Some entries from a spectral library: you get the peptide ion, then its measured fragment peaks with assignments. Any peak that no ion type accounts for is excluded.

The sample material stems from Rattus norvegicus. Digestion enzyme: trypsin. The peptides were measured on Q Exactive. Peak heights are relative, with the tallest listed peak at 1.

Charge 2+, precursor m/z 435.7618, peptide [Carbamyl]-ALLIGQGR
86.10 [1.00] [L/I immonium]
115.05 [0.09] [b1]
175.12 [0.05] [y1]
186.09 [0.03] [internal GQ]
199.18 [0.10] [internal LL-CO]
200.14 [0.07] [a2]
227.18 [0.04] [internal LL]
228.13 [0.51] [b2]
313.23 [0.03] [a3]
341.22 [0.09] [b3]
360.20 [0.03] [y3]
417.22 [0.52] [y4]
530.30 [0.59] [y5]
643.39 [0.27] [y6]
How sure: 85%

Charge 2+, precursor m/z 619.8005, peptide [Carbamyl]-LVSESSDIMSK
86.10 [0.34] [L/I immonium]
104.05 [0.03] [M immonium]
129.10 [0.80] [a1]
147.11 [0.06] [y1]
157.10 [1.00] [b1]
187.11 [0.08] [internal VS]
189.09 [0.04] [internal SE-CO]
217.08 [0.07] [internal SE]
228.17 [0.04] [a2]
234.15 [0.16] [y2]
256.17 [0.25] [b2]
290.10 [0.04] [internal SSD]
316.15 [0.03] [internal VSE]
325.19 [0.08] [b3-H2O]
365.18 [0.21] [y3]
403.18 [0.05] [internal VSES]
454.23 [0.03] [b4-H2O]
478.27 [0.13] [y4]
593.30 [0.04] [y5]
680.33 [0.11] [y6]
767.36 [0.33] [y7]
896.40 [0.14] [y8]
983.43 [0.72] [y9]
1082.50 [0.26] [y10]
How sure: 85%

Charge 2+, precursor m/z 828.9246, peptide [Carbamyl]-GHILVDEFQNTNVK
120.08 [0.05] [F immonium]
129.10 [0.08] [y1-H2O]
147.11 [0.09] [y1]
210.10 [0.12] [a2]
238.09 [1.00] [b2]
246.18 [0.05] [y2]
323.18 [0.16] [a3]
351.18 [0.61] [b3]
461.27 [0.07] [y4]
464.26 [0.30] [b4]
563.33 [0.07] [b5]
575.32 [0.09] [y5]
645.33 [0.05] [y11-NH3++]
703.38 [0.05] [y6]
807.40 [0.08] [b7]
850.44 [0.06] [y7]
979.48 [0.09] [y8]
1094.51 [0.27] [y9]
1193.58 [0.31] [y10]
1289.64 [0.05] [y11-NH3]
1306.66 [0.48] [y11]
1419.75 [0.15] [y12]
1556.81 [0.05] [y13]
How sure: 90%

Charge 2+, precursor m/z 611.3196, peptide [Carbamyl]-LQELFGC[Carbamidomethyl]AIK
101.07 [0.61] [Q immonium]
120.08 [0.36] [F immonium]
129.10 [0.52] [a1]
130.09 [0.18] [y1-NH3]
147.11 [0.32] [y1]
157.10 [0.29] [b1]
218.06 [0.06] [internal GC[Carbamidomethyl]]
257.16 [0.06] [a2]
258.11 [0.29] [internal QE]
260.20 [0.20] [y2]
268.13 [0.11] [b2-NH3]
285.16 [0.37] [b2]
289.10 [0.20] [internal GC[Carbamidomethyl]A]
331.23 [0.15] [y3]
365.13 [0.09] [internal FGC[Carbamidomethyl]]
371.19 [0.29] [internal QEL]
397.17 [0.07] [b3-NH3]
414.20 [0.51] [b3]
436.16 [0.09] [internal FGC[Carbamidomethyl]A]
491.26 [0.11] [y4]
527.28 [0.07] [b4]
548.28 [0.68] [y5]
695.35 [1.00] [y6]
808.44 [0.52] [y7]
919.46 [0.07] [y8-H2O]
937.48 [0.68] [y8]
1047.53 [0.35] [y9-H2O]
How sure: 90%